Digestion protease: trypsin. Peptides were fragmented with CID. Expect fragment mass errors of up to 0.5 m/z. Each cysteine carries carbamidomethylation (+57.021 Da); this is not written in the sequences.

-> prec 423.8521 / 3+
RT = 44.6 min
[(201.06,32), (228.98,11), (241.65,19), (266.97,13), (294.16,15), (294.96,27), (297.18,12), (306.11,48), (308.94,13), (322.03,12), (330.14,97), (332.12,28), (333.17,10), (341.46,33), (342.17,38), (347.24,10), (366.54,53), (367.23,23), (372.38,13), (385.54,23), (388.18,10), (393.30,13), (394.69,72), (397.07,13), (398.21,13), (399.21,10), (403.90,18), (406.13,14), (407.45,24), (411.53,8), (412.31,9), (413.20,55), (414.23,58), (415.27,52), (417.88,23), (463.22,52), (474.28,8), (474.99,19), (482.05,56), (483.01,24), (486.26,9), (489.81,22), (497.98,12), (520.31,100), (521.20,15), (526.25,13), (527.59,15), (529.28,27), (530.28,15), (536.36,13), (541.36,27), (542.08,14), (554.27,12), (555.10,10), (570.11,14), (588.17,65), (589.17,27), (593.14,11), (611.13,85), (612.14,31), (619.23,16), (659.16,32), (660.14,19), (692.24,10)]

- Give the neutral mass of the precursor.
  1268.534 Da, obtained as 3 × (m/z − 1.00728).

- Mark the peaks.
  - y2, 322.03
- b6(2+), 330.14
- y5(2+), 341.46
- b7(2+), 394.69
- b4, 474.99
- y3, 482.05
- y3+i, 483.01
- b5, 588.17
- b5+i, 589.17
- y4, 611.13
- y4+i, 612.14
- b6, 659.16

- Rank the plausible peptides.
  SEEELAECFR
Probability correct: 99%

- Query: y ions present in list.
  y2, y3, y4 and y5.

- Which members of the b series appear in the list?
  b4, b5, b6 and b7.